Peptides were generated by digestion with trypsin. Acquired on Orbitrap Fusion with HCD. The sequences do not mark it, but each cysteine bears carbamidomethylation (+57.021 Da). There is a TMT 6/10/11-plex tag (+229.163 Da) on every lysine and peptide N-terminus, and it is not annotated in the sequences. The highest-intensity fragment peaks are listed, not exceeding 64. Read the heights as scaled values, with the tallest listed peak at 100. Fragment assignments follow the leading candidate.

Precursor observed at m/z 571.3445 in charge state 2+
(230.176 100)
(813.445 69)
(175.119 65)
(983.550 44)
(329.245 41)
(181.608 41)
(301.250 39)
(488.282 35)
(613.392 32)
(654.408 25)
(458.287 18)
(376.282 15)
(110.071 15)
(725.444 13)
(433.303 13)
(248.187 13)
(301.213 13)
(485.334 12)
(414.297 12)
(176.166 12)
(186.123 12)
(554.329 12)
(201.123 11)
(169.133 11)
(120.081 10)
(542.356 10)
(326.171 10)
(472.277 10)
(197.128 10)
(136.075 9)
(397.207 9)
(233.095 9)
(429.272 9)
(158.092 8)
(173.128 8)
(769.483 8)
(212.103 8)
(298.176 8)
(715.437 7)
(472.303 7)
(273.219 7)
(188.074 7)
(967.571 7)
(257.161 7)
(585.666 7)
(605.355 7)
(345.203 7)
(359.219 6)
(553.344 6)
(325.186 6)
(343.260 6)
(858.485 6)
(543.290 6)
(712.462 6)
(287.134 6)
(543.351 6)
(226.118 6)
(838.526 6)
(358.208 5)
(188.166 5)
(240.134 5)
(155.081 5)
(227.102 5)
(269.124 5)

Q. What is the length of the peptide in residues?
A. Peptide length = 8 residues.

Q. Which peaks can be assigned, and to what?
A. 175.119 is y1 +R; 488.282 is y4 +ALE; 813.445 is y7 +PLD; 329.245 is b1 +V; 654.408 is b4 +PLD; 725.444 is b5 +A; 838.526 is b6 +L; 967.571 is b7 +E; 158.092 is y1-NH3; 287.134 is y2-NH3; 301.250 is a1; 326.171 is int PLD; 397.207 is int PLDA

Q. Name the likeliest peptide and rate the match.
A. VPLDALER
Certainty: 95%
Alternatives: none in contention